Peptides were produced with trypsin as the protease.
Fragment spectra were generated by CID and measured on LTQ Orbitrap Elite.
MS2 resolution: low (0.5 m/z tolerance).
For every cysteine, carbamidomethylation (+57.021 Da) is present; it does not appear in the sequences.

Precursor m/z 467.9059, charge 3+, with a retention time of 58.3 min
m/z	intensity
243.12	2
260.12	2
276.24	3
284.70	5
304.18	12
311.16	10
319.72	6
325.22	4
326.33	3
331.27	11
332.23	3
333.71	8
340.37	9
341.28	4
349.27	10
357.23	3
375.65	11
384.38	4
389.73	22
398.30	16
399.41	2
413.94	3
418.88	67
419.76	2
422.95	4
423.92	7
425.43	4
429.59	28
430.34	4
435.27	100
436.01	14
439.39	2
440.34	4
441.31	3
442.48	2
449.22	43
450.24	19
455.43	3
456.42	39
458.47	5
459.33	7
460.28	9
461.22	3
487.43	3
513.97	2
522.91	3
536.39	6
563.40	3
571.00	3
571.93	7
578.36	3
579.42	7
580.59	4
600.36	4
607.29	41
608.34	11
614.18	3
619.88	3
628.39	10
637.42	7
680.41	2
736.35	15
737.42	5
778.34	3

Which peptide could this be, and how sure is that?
{"KKS(ph)ELEFEALK": "high"}

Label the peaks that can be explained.
260.12 (y(2)), 331.27 (y(3)), 460.28 (y(4)), 607.29 (y(5)), 304.18 (y(5) 2+), 736.35 (y(6)), 398.30 (b(6) 2+), 284.70 (b(5)-H3PO4 2+), 349.27 (b(6)-H3PO4 2+), 522.91 (b(9)-H3PO4 2+), 579.42 (b(10)-H3PO4 2+), 628.39 (b(10) 2+ or y(10)-H2O 2+), 435.27 (p-H3PO4 3+), 461.22 (y(4) isotope), 608.34 (y(5) isotope), 737.42 (y(6) isotope)

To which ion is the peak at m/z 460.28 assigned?
The signal at m/z 460.28 corresponds to y(4), namely the last 4 residues (EALK), charge 1+.

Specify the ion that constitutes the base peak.
mz=435.27; ion=p-H3PO4 3+; description=the whole peptide after loss of phosphoric acid